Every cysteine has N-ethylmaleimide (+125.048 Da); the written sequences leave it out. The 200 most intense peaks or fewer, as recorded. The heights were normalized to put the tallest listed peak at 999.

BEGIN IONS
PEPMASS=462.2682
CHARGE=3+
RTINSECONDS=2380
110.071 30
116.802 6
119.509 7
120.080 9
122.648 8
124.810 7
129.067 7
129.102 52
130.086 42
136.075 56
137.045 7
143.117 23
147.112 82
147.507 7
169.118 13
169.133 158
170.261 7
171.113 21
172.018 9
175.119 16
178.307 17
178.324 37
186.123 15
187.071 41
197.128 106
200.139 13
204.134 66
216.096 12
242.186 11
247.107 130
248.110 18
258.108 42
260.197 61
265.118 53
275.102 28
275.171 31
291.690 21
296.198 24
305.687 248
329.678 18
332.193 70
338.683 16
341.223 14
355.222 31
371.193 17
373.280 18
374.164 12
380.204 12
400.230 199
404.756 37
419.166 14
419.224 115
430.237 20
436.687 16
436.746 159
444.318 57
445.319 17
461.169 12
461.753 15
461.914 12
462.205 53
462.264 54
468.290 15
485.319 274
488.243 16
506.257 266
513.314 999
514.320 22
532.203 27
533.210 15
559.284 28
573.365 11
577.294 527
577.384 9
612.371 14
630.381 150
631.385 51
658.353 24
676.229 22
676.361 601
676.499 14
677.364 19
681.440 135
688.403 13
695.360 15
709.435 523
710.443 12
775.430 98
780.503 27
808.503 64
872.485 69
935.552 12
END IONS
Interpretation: RSVGIPVVASSGAGK
Confidence: almost certain
Modifications: none | Formula: C59H105N19O19 | Calculated mass: 1383.7834 Da | Backbone bonds with an ion: 11 of 14 | Neutral mass: 1383.783 Da
Peak labels: {"129.067": "GA internal", "129.102": "y_1-H2O", "130.086": "y_1-NH3", "143.117": "GI-CO internal", "147.112": "y_1", "169.133": "PV-CO internal", "171.113": "GI internal", "186.123": "y_2-H2O", "197.128": "PV internal", "204.134": "y_2", "216.096": "SGA internal", "275.171": "y_3", "296.198": "PVV internal", "305.687": "b_6²⁺", "329.678": "y_8-H2O²⁺", "332.193": "y_4", "338.683": "y_8²⁺", "355.222": "b_7²⁺", "400.230": "b_4", "404.756": "b_8²⁺", "419.224": "y_5", "436.746": "y_10²⁺", "485.319": "a_5", "488.243": "y_6-H2O", "506.257": "y_6", "513.314": "b_5", "514.320": "b_5+i", "559.284": "y_7-H2O", "577.294": "y_7", "658.353": "y_8-H2O", "676.361": "y_8", "677.364": "y_8+i", "681.440": "a_7", "709.435": "b_7", "710.443": "b_7+i", "775.430": "y_9", "780.503": "a_8", "808.503": "b_8", "872.485": "y_10"}

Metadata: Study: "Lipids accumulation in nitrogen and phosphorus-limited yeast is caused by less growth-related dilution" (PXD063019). The study covers Yarrowia lipolytica and Rhodotorula toruloides. Conditions of this sample: strain: IFO0880; material: cells; method: label-free data-dependent acquisition, Orbitrap Fusion Lumos. Proteins were subjected to digestion with trypsin. Fragmentation mode: HCD.